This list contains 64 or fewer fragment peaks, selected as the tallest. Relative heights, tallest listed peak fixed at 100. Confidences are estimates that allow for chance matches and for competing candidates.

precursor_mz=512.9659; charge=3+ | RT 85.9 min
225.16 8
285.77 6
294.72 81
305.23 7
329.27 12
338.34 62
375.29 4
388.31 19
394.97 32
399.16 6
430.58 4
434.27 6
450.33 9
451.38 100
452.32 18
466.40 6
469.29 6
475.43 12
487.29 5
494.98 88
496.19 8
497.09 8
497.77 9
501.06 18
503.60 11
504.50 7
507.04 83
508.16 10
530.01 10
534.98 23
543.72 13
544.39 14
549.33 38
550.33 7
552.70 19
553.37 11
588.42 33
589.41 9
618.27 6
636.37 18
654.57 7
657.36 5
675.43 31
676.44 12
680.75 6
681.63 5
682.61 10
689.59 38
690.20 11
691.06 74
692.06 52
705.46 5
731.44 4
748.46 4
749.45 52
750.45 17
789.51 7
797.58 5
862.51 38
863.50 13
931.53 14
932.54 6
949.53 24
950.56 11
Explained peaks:
y1 451.38
y6++ 494.98
parent-H2O+++ 507.04
y2++ 294.72
y3++ 338.34
b4 749.45
b5 862.51
b2 549.33
y2 588.42
y4++ 394.97
y3 675.43
b6 949.53
b7-H2O++ 534.98
y7++ 552.70
b3 636.37
y1 isotope 452.32
b4 isotope 750.45
b6-H2O 931.53
b5 isotope 863.50
b6++ 475.43
y3 isotope 676.44
b6 isotope 950.56
y2 isotope 589.41
b2 isotope 550.33
b1 434.27
b6-H2O isotope 932.54
b3-H2O 618.27
b6-H2O++ 466.40
y3-H2O 657.36
b4-H2O 731.44
b4++ 375.29
Proposed peptide: [TMTpro]-EDSLLSHK[TMTpro]
Confidence in the match: secure
Not ruled out: n/a
Error: -3.0 ppm
Intensity explained: 67%
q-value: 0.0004
Protein: Band 4.1-like protein 5 (EPB41L5, Q9HCM4)
Taxon: Homo sapiens
Residues the ladder does not order: none

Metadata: This one is from Homo sapiens. The protease used was trypsin. Tandem mass spectra were obtained on Orbitrap Fusion by means of CID fragmentation. Fragment tolerance: 0.5 m/z.